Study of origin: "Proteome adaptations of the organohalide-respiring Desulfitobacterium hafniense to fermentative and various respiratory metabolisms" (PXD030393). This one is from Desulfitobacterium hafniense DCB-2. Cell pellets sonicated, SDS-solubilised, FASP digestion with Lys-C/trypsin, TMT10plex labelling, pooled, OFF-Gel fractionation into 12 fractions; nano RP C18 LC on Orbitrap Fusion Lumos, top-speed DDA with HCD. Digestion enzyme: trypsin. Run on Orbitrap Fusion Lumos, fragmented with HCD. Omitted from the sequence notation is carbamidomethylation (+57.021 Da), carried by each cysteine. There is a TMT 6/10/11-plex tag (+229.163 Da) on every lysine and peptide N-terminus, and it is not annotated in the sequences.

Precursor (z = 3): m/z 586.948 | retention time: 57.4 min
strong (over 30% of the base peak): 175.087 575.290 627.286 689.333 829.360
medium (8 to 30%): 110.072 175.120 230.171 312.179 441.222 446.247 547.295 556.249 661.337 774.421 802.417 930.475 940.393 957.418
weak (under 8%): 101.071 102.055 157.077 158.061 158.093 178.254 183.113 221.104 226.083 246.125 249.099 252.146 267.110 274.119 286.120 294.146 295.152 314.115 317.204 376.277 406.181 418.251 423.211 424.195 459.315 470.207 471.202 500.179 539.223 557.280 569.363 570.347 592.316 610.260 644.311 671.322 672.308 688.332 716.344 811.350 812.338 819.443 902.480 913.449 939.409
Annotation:
| m/z | ion |
|---|---|
| 175.12 | y(1) |
| 312.18 | y(2) |
| 441.22 | y(3) |
| 556.25 | y(4) |
| 627.29 | y(5) |
| 829.36 | y(6) |
| 957.42 | y(7) |
| 317.20 | b(1) |
| 446.25 | b(2) |
| 575.29 | b(3) |
| 689.33 | b(4) |
| 802.42 | b(5) |
| 930.48 | b(6) |
| 158.09 | y(1)-NH3 |
| 295.15 | y(2)-NH3 |
| 423.21 | y(3)-H2O |
| 424.20 | y(3)-NH3 |
| 539.22 | y(4)-NH3 |
| 610.26 | y(5)-NH3 |
| 811.35 | y(6)-H2O |
| 812.34 | y(6)-NH3 |
| 406.18 | y(6)-H2O++ |
| 939.41 | y(7)-H2O |
| 940.39 | y(7)-NH3 |
| 470.21 | y(7)-H2O++ |
| 557.28 | b(3)-H2O |
| 671.32 | b(4)-H2O |
| 672.31 | b(4)-NH3 |
| 913.45 | b(6)-NH3 |
| 418.25 | a(2) |
| 547.30 | a(3) |
| 661.34 | a(4) |
| 774.42 | a(5) |
| 902.48 | a(6) |
| 246.13 | int W[+15.9949]A-CO |
| 249.10 | int EH-H2O |
| 267.11 | int EH |
| 274.12 | int W[+15.9949]A |
| 101.07 | imm Q |
| 102.06 | imm E |
| 110.07 | imm H |
| 230.17 | cleaved tag |
Interpretation: SEENLQW[+15.9949]ADEHR 90%
Mods: oxidation on W7; Calculated monoisotopic mass: 1757.8172 Da; Bond coverage: 11 of 11; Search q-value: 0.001; From protein: Rubrerythrin (Dhaf_4567, B8FWS0); Measured neutral mass: 1757.822 Da; Residues the ladder does not order: none